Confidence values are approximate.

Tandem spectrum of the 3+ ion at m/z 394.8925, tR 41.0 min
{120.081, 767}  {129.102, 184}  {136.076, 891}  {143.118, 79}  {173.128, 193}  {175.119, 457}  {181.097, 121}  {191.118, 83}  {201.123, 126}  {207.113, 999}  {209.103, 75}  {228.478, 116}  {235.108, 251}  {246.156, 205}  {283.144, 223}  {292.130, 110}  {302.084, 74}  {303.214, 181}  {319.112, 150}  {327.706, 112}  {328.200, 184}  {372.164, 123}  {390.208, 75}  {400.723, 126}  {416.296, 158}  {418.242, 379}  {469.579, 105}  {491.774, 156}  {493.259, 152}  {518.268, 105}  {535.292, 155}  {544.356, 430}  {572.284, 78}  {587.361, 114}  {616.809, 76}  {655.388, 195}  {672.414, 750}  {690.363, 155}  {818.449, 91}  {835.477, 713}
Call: ISFYQQIKR, 0.99
Modifications: none; Molecular formula: C55H87N15O14; Monoisotopic mass: 1181.6557 Da; Intensity explained: 74%; Backbone bonds with an ion: 8 of 8; Organism: Homo sapiens
Fragment annotation:
120.081 → F immonium
136.076 → Y immonium
173.128 → a2
175.119 → y1
201.123 → b2
207.113 → internal SF-CO
235.108 → internal SF
292.130 → internal YQ
303.214 → y2
328.200 → y5-NH3²⁺
416.296 → y3
418.242 → y6²⁺
491.774 → y7²⁺
535.292 → y8²⁺
544.356 → y4
655.388 → y5-NH3
672.414 → y5
818.449 → y6-NH3
835.477 → y6

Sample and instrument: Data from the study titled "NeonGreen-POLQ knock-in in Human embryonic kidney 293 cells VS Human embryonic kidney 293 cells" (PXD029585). The sample material stems from Homo sapiens. The sample: strain: HEK-293T; material: nuclear extract; extract: mNeonGreen-Trap immunoprecipitation. Digestion enzyme: trypsin. Fragmentation by HCD; spectra measured on Orbitrap Exploris 480.